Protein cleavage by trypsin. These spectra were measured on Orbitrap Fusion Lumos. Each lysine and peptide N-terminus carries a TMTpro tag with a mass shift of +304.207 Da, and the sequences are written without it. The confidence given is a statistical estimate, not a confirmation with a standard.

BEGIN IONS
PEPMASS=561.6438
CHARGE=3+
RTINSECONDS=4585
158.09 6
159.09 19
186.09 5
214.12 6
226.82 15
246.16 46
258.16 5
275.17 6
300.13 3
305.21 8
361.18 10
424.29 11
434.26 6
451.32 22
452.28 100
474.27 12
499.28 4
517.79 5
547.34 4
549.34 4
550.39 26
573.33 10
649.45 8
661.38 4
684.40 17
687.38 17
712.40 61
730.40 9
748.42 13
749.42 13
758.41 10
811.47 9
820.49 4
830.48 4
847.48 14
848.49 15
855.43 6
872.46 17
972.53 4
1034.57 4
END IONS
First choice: FPYVNANVIDAR - high
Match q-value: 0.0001
Measured neutral mass: 1681.910 Da
Peaks accounted for: 158.09 -> y1-NH3, 186.09 -> NA internal, 214.12 -> VN internal, 246.16 -> y2, 300.13 -> NAN internal, 305.21 -> whole tag, 361.18 -> y3, 424.29 -> a1, 452.28 -> b1, 474.27 -> y4, 549.34 -> b2, 573.33 -> y5, 684.40 -> a3, 687.38 -> y6, 712.40 -> b3, 758.41 -> y7, 811.47 -> b4, 855.43 -> y8-NH3, 872.46 -> y8
Looks chimeric with: EIGGSVWVVK, 3+, precursor 561.34. Ions: 451.32 -> y1, 547.34 -> b2, 550.39 -> y2, 649.45 -> y3, 661.38 -> b4, 748.42 -> b5, 847.48 -> b6